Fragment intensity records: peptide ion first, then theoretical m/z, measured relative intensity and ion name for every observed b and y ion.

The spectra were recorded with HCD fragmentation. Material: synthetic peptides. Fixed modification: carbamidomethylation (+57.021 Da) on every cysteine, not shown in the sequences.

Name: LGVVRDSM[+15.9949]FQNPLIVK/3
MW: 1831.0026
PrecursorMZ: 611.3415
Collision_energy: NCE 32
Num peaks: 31
147.113 50 y1+
171.113 24 b2+
246.181 44 y2+
270.181 11 b3+
285.205 4 y5++
359.265 27 y3+
364.208 5 b7++
437.726 12 b8++
472.349 6 y4+
511.260 4 b9++
525.351 3 b5+
569.402 61 y5+
575.290 7 b10++
632.311 21 b11++
640.378 10 b6+
680.838 16 b12++
683.445 49 y6+
727.410 16 b7+
732.387 12 y12++
737.380 9 b13++
781.922 30 y13++
811.504 19 y7+
831.456 29 y14++
843.456 3 b15++
859.967 100 y15++
874.445 47 b8+
958.572 18 y8+
1021.514 20 b9+
1149.572 5 b10+
1263.615 8 b11+
1473.752 5 b13+

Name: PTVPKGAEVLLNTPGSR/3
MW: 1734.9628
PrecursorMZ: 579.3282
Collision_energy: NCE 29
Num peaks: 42
175.119 3 y1+
199.108 10 b2+
208.616 8 y4++
259.140 3 y5++
262.151 1 y2+
298.176 10 b3+
316.162 1 y6++
319.172 3 y3+
326.195 1 b7++
372.704 2 y7++
390.716 8 b8++
395.229 1 b4+
416.225 64 y4+
429.246 1 y8++
440.250 27 b9++
478.780 1 y9++
496.792 33 b10++
517.273 28 y5+
523.324 2 b5+
553.334 8 b11++
578.820 8 y11++
580.345 1 b6+
610.356 5 b12++
631.316 100 y6+
651.382 2 b7+
660.880 5 b13++
671.378 2 y13++
719.904 18 y14++
744.400 50 y7+
769.438 7 y15++
780.425 10 b8+
781.433 3 b16++
819.962 5 y16++
857.484 15 y8+
879.493 29 b9+
956.552 2 y9+
992.578 28 b10+
1085.595 1 y10+
1105.662 4 b11+
1213.654 1 y12+
1219.704 1 b12+
1320.752 1 b13+

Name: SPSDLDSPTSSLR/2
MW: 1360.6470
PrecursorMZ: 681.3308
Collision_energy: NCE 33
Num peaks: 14
175.119 98 y1+
185.092 68 b2+
272.124 24 b3+
387.151 30 b4+
462.267 14 y4+
500.235 24 b5+
615.262 21 b6+
637.815 34 y12++
660.367 69 y6+
747.400 75 y7+
862.427 100 y8+
975.511 39 y9+
1090.537 28 y10+
1177.570 48 y11+

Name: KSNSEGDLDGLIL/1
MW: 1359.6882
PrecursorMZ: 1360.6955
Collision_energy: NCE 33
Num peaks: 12
216.134 3 b2+
245.186 3 y2+
330.177 11 b3+
417.209 8 b4+
546.252 35 b5+
603.273 15 b6+
718.300 88 b7+
831.384 40 b8+
946.411 100 b9+
1003.433 18 b10+
1116.517 80 b11+
1229.601 52 b12+

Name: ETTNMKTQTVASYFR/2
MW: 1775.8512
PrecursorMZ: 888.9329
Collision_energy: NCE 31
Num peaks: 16
175.119 38 y1+
446.188 19 b4+
485.251 6 y3+
572.283 18 y4+
600.822 7 y10++
643.320 33 y5+
723.364 9 y12++
742.388 20 y6+
773.888 20 y13++
806.371 5 b7+
824.412 6 y14++
843.436 34 y7+
971.495 23 y8+
1072.542 100 y9+
1200.637 45 y10+
1331.678 7 y11+

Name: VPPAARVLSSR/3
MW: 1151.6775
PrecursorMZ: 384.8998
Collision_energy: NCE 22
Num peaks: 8
175.119 1 y1+
197.128 7 b2+
349.183 1 y3+
394.741 1 y7++
430.259 2 y8++
478.785 100 y9++
527.312 16 y10++
561.336 1 y5+

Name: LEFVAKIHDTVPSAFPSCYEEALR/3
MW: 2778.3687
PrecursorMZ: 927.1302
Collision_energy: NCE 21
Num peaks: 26
175.119 3 y1+
243.134 10 b2+
390.202 9 b3+
488.283 3 y4+
489.271 5 b4+
560.308 6 b5+
562.756 41 y9++
577.814 11 b10++
627.348 41 b11++
636.290 13 y10++
675.874 4 b12++
719.390 4 b13++
754.909 26 b14++
763.851 100 y13++
780.389 6 y6+
813.385 7 y14++
828.443 51 b15++
1027.451 6 y8+
1124.504 71 y9+
1146.554 6 b20++
1154.620 4 b10+
1253.689 43 b11+
1271.573 15 y10+
1508.811 6 b14+
1526.694 31 y13+
1655.879 5 b15+